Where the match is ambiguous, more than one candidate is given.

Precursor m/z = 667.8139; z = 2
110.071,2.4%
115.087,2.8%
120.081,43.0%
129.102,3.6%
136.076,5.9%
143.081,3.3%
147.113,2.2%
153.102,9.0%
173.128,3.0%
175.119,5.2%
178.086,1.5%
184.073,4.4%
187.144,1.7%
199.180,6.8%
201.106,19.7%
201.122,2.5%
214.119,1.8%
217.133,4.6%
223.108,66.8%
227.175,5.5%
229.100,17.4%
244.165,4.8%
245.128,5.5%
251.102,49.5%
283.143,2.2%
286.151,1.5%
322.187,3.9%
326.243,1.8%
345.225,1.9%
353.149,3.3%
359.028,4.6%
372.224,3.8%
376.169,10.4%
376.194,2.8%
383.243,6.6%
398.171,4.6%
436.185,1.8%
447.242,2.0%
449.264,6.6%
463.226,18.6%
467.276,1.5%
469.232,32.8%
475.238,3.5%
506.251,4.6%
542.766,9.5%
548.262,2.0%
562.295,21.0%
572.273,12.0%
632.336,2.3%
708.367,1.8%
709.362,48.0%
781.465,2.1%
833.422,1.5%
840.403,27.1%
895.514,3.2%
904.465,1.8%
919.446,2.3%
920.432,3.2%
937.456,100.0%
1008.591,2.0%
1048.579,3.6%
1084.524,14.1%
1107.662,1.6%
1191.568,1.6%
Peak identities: 120.08: immonium F, 136.08: immonium Y, 175.12: y1, 201.11: int PM-CO, 217.13: int FP-CO, 223.11: a2, 229.10: int PM, 245.13: int FP, 251.10: b2, 376.17: int FPM, 376.19: y3, 398.17: b3, 463.23: y4, 469.23: y8(2+), 475.24: int PMFV, 542.77: y9(2+), 562.30: y5, 709.36: y6, 840.40: y7, 919.45: y8-H2O, 920.43: y8-NH3, 937.46: y8, 1084.52: y9
Top candidate: SYFPMFVSNSR
Match confidence: confident, 99%
Precursor error: +0.6 ppm; Intensity explained: 79%; Cleavages seen: 8 of 10; Neutral mass: 1333.613 Da; Cleavage: one end was not made by the enzyme

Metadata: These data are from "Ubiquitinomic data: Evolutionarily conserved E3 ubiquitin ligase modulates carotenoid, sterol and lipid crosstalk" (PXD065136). The sample originates from Phaffia rhodozyma. Sample details: strain: CBS 6938; genotype: wild type; material: cells; time: 12 h culture; extract: K-ε-GG ubiquitin remnant peptide enrichment. Enzyme: trypsin. How were the spectra acquired? On Q Exactive HF-X, using HCD.